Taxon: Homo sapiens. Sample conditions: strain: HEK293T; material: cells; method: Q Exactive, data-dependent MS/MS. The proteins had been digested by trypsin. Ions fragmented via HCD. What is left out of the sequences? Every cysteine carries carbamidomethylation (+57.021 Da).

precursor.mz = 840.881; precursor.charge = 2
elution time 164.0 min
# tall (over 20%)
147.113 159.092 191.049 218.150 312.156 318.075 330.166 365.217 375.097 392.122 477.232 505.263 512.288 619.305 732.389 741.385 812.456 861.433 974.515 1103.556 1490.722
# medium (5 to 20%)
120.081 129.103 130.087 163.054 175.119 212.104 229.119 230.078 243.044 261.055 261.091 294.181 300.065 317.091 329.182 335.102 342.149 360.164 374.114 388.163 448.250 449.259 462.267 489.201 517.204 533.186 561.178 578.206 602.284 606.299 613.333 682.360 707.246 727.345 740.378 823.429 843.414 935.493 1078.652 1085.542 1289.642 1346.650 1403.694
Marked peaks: y1 +K 147.113, y2 +A 218.150, y5 +GTE 505.263, y6 +N 619.305, y7 +L 732.389, y8 +E 861.433, y9 +L 974.515, y10 +E 1103.556, y11 +W 1289.642, y12 +G 1346.650, y13 +G 1403.694, y14 +S 1490.722, b1 +(carb)-M(ox) 191.049, b3 +SG 335.102, b4 +G 392.122, b5 +W 578.206, b6 +E 707.246, y1-H2O 129.103, y1-NH3 130.087, y3-H2O 329.182, y3-NH3 330.166, y6-NH3 602.284, y8-H2O 843.414, y10-H2O 1085.542, b3-H2O 317.091, b4-H2O 374.114, a1 163.054, SGGW internal 388.163, Imm-W 159.092
Assignment: (carb)-M(ox)SGGWELELNGTEAK
Chance of being right: 99%
Mods: carbamylation on the N-terminus and oxidation on M1
Elemental formula: C70H109N19O27S
Theoretical neutral mass: 1679.7461 Da
Intensity explained: 60%
Cleavages seen: 12 of 14
Protein match: Complement component 1 Q subcomponent-binding protein, mitochondrial (C1QBP, Q07021)
Protein positions: 105-119
Precursor neutral mass: 1679.747 Da
Order not shown by the fragments: G11-E13